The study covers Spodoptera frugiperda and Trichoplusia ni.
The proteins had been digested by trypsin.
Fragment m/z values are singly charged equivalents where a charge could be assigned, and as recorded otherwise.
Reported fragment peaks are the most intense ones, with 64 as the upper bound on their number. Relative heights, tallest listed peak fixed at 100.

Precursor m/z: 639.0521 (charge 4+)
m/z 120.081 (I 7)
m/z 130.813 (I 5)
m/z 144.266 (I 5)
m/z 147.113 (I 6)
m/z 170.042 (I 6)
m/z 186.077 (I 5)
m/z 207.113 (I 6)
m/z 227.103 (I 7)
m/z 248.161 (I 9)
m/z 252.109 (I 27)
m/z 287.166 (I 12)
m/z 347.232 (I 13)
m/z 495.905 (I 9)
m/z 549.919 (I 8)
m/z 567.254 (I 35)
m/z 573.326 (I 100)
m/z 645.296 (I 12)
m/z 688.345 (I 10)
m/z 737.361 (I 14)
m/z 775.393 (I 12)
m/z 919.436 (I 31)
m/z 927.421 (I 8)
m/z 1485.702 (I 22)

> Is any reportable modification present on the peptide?
None to report.

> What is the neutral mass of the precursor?
The calculation (m/z − 1.00728) × 4 returns 2552.179 Da.

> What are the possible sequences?
1. NHSDLLGMFHHLTMGSSDPEVTK (0.99)

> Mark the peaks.
120.081 (immonium F) | 147.113 (y1) | 227.103 (int. PE) | 248.161 (y2) | 252.109 (b2) | 287.166 (y5^2+) | 347.232 (y3) | 567.254 (b5) | 573.326 (y5) | 645.296 (b11^2+) | 737.361 (b7) | 775.393 (y7) | 919.436 (y9) | 1485.702 (b13-18)

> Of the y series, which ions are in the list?
y1, y2, y3, y5, y7 and y9.

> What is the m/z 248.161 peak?
It is y2 at m/z 248.161: the last 2 residues (TK), charge 1+.